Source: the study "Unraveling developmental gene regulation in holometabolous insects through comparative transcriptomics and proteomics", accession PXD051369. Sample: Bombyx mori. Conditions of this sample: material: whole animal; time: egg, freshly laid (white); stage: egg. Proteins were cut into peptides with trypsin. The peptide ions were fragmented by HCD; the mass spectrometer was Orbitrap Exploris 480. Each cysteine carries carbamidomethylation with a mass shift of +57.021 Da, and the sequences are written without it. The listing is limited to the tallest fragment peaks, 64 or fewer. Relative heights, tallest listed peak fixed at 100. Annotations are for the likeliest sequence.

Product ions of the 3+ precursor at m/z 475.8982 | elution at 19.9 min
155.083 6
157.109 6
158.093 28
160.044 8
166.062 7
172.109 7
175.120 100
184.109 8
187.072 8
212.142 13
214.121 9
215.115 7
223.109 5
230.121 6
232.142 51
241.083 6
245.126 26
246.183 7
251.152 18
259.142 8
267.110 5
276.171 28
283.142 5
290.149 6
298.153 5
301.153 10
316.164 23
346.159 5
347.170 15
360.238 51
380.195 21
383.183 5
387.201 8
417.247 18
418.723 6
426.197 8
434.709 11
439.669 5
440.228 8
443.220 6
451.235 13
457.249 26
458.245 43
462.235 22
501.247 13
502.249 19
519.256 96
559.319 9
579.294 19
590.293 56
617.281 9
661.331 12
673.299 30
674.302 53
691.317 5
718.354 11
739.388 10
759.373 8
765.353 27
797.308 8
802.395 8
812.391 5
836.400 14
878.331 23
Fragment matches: y(1)-18 157.109, y(1)-17 158.093, y(1) 175.120, internal EG 187.072, y(4)-17^2 223.109, b(2) 251.152, y(2)-17 259.142, internal HE 267.110, y(2) 276.171, b(5)^2 290.149, b(6)-17^2 346.159, b(3) 380.195, b(7)^2 383.183, y(3)-18 387.201, b(4) 451.235, y(4) 462.235, y(5)-18 501.247, y(5) 519.256, b(5) 579.294, y(6) 590.293, b(13)-18^2 617.281, y(7) 661.331, b(6)-17 691.317, y(8) 718.354, b(7) 765.353, b(8) 836.400
ID: IHEAQEGAAGGETR
Estimated probability: 99%
Formula: C57H92N20O23; Explained intensity: 49%; Cleavages seen: 11 of 13; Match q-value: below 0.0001; Protein's organism: Bombyx mori; Measured neutral mass: 1424.673 Da